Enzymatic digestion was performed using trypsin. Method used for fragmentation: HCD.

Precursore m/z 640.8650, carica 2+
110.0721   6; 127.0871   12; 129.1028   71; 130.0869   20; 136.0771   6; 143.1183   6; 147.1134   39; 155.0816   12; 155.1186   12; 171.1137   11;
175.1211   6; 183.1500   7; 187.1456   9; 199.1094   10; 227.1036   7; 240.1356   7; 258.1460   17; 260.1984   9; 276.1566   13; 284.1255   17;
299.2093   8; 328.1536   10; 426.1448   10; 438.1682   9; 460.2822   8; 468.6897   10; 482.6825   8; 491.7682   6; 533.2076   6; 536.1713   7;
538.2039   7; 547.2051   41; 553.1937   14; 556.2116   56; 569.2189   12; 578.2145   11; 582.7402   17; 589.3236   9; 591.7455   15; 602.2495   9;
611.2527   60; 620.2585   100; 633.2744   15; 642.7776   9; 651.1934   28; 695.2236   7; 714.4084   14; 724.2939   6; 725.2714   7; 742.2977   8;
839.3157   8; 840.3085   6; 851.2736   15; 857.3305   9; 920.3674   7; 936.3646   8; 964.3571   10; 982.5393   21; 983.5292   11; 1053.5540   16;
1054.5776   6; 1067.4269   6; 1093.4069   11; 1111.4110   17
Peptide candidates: {"KVAPGNPIEDLK": "90%"}
Precursor error: +1.4 ppm; Share of listed intensity explained: 19%; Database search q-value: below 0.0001; Order taken from the database: K1-V2, P4-N6, P7-D10
Assigned peaks: 147.1134 (y1), 260.1984 (y2), 714.4084 (y6), 491.7682 (y9^2+), 1053.5540 (y10), 299.2093 (b3), 129.1028 (y1-H2O), 130.0869 (y1-NH3)